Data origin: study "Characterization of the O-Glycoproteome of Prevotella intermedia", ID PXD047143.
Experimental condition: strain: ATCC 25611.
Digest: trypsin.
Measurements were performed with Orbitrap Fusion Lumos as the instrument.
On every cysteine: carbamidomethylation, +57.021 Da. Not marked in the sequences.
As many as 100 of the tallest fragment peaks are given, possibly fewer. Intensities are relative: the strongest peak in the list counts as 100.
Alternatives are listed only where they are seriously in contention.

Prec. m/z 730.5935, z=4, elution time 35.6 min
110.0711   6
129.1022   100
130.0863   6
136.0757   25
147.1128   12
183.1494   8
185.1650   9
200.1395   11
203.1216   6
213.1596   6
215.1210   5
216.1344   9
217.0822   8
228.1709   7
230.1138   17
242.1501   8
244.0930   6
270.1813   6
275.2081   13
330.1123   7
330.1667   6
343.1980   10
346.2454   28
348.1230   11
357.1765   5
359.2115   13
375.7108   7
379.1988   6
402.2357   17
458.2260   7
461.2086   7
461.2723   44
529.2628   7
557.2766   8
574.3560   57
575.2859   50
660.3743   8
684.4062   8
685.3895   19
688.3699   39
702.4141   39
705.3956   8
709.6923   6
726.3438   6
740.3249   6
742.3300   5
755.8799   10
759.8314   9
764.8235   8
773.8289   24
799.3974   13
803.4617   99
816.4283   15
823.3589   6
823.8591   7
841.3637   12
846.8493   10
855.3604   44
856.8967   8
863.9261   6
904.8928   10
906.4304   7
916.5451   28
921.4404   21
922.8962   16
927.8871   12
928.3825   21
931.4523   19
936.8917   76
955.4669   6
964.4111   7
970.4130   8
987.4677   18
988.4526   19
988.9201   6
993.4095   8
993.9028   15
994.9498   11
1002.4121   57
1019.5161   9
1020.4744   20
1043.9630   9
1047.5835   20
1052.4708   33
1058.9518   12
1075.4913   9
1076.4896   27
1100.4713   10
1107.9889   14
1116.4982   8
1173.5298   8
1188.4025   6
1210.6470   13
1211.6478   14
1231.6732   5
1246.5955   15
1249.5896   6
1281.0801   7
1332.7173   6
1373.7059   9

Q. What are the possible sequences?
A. KVMSELQDM(+15.99)DESHYYMITQLDAKK (0.99)

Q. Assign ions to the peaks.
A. 110.0711 [imm. H], 129.1022 [y1-H2O], 130.0863 [y1-NH3], 136.0757 [imm. Y], 147.1128 [y1], 200.1395 [int(AK)], 217.0822 [int(SE)], 228.1709 [b2], 230.1138 [int(TQ)], 242.1501 [int(LQ)], 244.0930 [int(QD)], 275.2081 [y2], 330.1123 [int(MSE-H2O)], 330.1667 [int(SEL)], 343.1980 [y6-NH3++], 346.2454 [y3], 348.1230 [int(MSE)], 357.1765 [int(LQD)], 359.2115 [b3], 402.2357 [y7++], 458.2260 [int(SELQ)], 461.2086 [int(MSEL)], 461.2723 [y4], 557.2766 [b5-H2O], 574.3560 [y5], 575.2859 [b5], 660.3743 [a6], 684.4062 [y6-H2O], 685.3895 [y6-NH3], 688.3699 [b6], 702.4141 [y6], 726.3438 [p-NH3++++], 764.8235 [b13-H2O++], 773.8289 [b13++], 803.4617 [y7], 816.4283 [b7], 846.8493 [b14-NH3++], 855.3604 [b14++], 863.9261 [y14++], 916.5451 [y8], 921.4404 [y15++], 927.8871 [b15-H2O++], 928.3825 [b15-NH3++], 931.4523 [b8], 936.8917 [b15++], 993.4095 [b16-H2O++], 993.9028 [b16-NH3++], 994.9498 [y16++], 1002.4121 [b16++], 1020.4744 [y17-CH4SO++], 1043.9630 [y17-NH3++], 1047.5835 [y9], 1052.4708 [y17++], 1058.9518 [b17++], 1100.4713 [b18-H2O++], 1107.9889 [y18-NH3++], 1116.4982 [y18++], 1210.6470 [y10], 1211.6478 [y10 iso1], 1281.0801 [y21++], 1373.7059 [y11]

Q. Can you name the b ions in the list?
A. b2, b3, b5, b6, b7, b8, b13, b14, b15, b16 and b17.

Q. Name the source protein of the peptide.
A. Biopolymer transport protein ExbD/TolR (CLI71_07615, A0A0H5B023), residues 185 to 208; it is shared, with other genes numbering 1.